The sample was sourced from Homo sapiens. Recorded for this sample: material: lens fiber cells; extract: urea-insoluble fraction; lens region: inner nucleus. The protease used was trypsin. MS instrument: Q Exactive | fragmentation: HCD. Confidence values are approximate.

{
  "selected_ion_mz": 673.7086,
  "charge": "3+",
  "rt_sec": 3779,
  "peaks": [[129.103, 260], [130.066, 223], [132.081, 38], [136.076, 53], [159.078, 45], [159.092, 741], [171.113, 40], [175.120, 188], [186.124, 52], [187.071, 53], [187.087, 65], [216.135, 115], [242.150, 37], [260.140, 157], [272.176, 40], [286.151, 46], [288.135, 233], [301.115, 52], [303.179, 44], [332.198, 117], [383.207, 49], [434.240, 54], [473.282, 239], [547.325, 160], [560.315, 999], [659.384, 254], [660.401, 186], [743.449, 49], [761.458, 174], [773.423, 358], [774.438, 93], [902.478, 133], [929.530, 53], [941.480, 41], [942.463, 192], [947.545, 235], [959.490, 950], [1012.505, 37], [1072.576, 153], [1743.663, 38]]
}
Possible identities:
  SKFALITWIGENVSGLQR	firm
Mods: none; Monoisotopic mass: 2018.0949 Da; Backbone bonds with an ion: 14 of 17; From protein: Coactosin-like protein (COTL1, Q14019); Protein positions: 74-91; Observed mass: 2018.104 Da; Order taken from the database: S1-K2, F3-A4, G15-L16
Peaks accounted for:
* 159.078 = internal GE-CO
* 159.092 = immonium W
* 171.113 = internal IG
* 175.120 = y1
* 187.071 = internal GE
* 216.135 = b2
* 242.150 = internal LQ
* 260.140 = internal TW-CO
* 286.151 = y2-NH3
* 288.135 = internal TW
* 301.115 = internal GEN
* 303.179 = y2
* 332.198 = internal FAL
* 434.240 = b4
* 473.282 = y4
* 547.325 = b5
* 560.315 = y5
* 659.384 = y6
* 660.401 = b6
* 743.449 = b7-H2O
* 761.458 = b7
* 773.423 = y7
* 902.478 = y8
* 929.530 = b8-H2O
* 941.480 = y9-H2O
* 942.463 = y9-NH3
* 947.545 = b8
* 959.490 = y9
* 1072.576 = y10